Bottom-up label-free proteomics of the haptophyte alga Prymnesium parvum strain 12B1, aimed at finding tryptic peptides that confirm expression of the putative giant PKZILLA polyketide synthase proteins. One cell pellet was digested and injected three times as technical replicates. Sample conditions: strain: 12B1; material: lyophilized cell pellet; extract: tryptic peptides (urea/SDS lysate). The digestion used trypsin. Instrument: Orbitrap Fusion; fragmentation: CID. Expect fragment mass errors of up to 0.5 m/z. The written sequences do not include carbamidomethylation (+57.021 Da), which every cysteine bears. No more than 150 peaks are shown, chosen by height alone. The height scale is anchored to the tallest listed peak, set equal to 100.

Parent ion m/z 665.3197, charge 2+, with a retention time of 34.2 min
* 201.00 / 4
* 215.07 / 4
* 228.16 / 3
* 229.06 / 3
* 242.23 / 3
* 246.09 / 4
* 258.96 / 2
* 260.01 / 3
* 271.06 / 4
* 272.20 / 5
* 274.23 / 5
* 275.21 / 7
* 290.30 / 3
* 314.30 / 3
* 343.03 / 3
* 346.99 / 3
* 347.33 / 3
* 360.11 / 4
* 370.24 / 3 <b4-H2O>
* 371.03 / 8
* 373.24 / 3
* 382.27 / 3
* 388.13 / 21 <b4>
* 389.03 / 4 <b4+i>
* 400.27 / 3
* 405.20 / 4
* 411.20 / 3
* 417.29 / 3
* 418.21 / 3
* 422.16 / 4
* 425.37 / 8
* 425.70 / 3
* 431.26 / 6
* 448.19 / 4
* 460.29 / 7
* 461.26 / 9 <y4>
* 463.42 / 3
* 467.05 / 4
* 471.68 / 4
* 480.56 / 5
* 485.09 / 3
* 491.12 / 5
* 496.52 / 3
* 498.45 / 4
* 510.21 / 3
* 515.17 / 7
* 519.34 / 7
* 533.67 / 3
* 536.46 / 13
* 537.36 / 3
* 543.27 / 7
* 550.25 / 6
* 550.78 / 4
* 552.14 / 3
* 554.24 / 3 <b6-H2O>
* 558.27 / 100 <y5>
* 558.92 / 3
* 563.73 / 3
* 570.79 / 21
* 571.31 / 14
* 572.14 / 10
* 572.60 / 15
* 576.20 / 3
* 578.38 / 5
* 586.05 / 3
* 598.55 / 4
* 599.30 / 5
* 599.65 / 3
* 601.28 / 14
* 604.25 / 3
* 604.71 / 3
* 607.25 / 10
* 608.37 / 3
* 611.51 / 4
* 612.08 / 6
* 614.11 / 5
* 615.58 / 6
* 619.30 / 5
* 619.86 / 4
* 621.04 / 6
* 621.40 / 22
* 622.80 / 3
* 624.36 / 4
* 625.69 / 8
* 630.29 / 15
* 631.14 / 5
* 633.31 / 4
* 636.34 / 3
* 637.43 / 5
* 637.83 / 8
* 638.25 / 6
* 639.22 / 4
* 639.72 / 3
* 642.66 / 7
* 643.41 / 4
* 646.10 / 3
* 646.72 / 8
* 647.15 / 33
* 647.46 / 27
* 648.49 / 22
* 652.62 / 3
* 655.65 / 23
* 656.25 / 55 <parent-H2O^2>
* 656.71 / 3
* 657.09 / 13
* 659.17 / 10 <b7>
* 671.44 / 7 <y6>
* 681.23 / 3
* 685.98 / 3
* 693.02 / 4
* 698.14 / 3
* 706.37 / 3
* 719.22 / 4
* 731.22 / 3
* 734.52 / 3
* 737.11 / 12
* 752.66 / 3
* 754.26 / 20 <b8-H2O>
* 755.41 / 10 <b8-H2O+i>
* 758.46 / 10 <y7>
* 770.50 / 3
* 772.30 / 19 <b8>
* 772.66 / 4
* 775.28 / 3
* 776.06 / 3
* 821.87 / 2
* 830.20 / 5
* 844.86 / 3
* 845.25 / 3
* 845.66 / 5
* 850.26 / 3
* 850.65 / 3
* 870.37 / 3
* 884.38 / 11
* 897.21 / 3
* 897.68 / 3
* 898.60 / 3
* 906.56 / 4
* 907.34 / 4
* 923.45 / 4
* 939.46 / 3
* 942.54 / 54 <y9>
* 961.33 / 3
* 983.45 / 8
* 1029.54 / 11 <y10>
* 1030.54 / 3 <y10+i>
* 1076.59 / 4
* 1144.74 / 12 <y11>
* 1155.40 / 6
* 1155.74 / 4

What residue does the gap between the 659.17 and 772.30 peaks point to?
The match is leucine or isoleucine (L/I): gap 113.13, residue mass 113.08.

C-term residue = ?
Arginine, i.e. R.

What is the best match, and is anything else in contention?
- NADSPSSLPTQGR - 0.99

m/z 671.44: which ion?
The signal at m/z 671.44 corresponds to y6, namely the last 6 residues (LPTQGR), charge 1+.

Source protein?
PPIase cyclophilin-type domain-containing protein (AB1Y20_005125, A0AB34J4Z6), residues 221 to 233.